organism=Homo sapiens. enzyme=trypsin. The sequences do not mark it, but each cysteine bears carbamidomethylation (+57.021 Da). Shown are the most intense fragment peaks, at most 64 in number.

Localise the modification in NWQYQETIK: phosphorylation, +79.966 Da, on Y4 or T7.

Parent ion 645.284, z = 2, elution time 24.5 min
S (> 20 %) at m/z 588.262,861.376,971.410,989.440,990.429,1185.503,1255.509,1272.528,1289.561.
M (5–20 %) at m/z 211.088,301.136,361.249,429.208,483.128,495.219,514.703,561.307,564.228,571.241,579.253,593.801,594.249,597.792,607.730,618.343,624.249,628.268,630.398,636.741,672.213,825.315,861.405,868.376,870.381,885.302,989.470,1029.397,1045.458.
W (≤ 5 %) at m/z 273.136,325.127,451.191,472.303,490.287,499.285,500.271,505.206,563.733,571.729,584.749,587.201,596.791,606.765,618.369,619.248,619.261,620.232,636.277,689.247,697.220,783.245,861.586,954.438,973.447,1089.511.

So it is Y4: NWQY[Phospho]QETIK. y3 at 361.249, y5 at 618.343 and b4 at 672.213: consistent with Y4, not with T7.

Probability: 0.99
Assignments: {"273.136": "a2", "361.249": "y3", "490.287": "y4", "495.219": "y7²⁺", "579.253": "y8-H2O²⁺", "588.262": "y8²⁺", "618.343": "y5", "636.277": "parent-H2O²⁺", "672.213": "b4", "783.245": "b5-NH3", "861.376": "y6", "971.410": "y7-H2O", "989.440": "y7", "1289.561": "parent"}